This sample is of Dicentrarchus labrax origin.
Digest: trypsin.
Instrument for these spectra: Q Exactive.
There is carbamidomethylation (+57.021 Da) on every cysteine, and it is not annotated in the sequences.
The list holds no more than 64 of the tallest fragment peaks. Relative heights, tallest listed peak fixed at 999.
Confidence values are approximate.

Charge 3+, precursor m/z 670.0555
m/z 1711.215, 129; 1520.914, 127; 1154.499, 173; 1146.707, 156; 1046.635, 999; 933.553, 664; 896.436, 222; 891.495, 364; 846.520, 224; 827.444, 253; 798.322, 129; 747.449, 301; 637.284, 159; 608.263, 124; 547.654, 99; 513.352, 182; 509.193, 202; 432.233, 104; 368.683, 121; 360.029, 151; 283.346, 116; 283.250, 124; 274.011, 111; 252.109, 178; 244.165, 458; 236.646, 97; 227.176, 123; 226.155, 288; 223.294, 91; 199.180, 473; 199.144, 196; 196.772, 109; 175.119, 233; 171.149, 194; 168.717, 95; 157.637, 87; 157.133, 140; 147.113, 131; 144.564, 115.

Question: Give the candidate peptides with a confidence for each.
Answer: IIKPCNHVLSVSFPIKR
Probability correct: 0.99
Next best: none

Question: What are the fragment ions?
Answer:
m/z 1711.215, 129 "?"; 1520.914, 127 "?"; 1154.499, 173 "?"; 1146.707, 156 "?"; 1046.635, 999 "y9"; 933.553, 664 "y8"; 896.436, 222 "?"; 891.495, 364 "y15++"; 846.520, 224 "y7"; 827.444, 253 "y14++"; 798.322, 129 "?"; 747.449, 301 "y6"; 637.284, 159 "?"; 608.263, 124 "internal PCNHV"; 547.654, 99 "?"; 513.352, 182 "y4"; 509.193, 202 "internal PCNH"; 432.233, 104 "b7++"; 368.683, 121 "?"; 360.029, 151 "?"; 283.346, 116 "?"; 283.250, 124 "?"; 274.011, 111 "?"; 252.109, 178 "internal NH"; 244.165, 458 "?"; 236.646, 97 "?"; 227.176, 123 "b2"; 226.155, 288 "internal KP"; 223.294, 91 "?"; 199.180, 473 "a2"; 199.144, 196 "?"; 196.772, 109 "?"; 175.119, 233 "y1"; 171.149, 194 "?"; 168.717, 95 "?"; 157.637, 87 "?"; 157.133, 140 "?"; 147.113, 131 "?"; 144.564, 115 "?".

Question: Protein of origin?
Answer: glutamate dehydrogenase [NAD(P)(+)] (glud1b, A0A8C4IDJ8), residues 92 to 108.